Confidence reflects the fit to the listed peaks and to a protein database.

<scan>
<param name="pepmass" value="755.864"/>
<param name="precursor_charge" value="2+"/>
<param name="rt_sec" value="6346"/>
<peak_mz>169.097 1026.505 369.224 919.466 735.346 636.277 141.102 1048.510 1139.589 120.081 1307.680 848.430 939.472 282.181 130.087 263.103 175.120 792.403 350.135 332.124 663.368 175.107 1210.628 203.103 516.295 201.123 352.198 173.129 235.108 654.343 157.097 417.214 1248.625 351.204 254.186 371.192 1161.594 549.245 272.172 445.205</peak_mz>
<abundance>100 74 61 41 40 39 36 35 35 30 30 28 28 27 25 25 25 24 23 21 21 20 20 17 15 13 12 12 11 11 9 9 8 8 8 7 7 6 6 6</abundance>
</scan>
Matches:
1) FDSLEALVSQMDR - high
Matched intensity: 36%
Bonds covered: 9 of 12
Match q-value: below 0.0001
Protein's organism: Paracoccus denitrificans
Measured neutral mass: 1509.713 Da
Order not fixed by the main ion series: F1-D2, Q10-D12
Labelled peaks:
919.466,y8
735.346,y6
636.277,y5
1048.510,y9
120.081,imm(F)
848.430,y7
263.103,b2
175.120,y1
350.135,b3
332.124,b3-H2O
235.108,a2
1248.625,y11
1161.594,y10
549.245,y4
445.205,b4-H2O
Likely also present: TTPAISFEFFPPR [z=2] - b2 203.103, y2 272.172, y3 369.224, b4 371.192, y4 516.295, y6 792.403, y7 939.472, y8 1026.505, y9 1139.589, y10 1210.628, y11 1307.680

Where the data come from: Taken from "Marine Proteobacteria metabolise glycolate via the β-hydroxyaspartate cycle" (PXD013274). This sample is of Paracoccus denitrificans PD1222 origin. Recorded for this sample: strain: PD1222; material: cells; time: mid-exponential phase; extract: SDS lysate, tryptic peptides (SP3). Digest: trypsin. MS used: Q Exactive.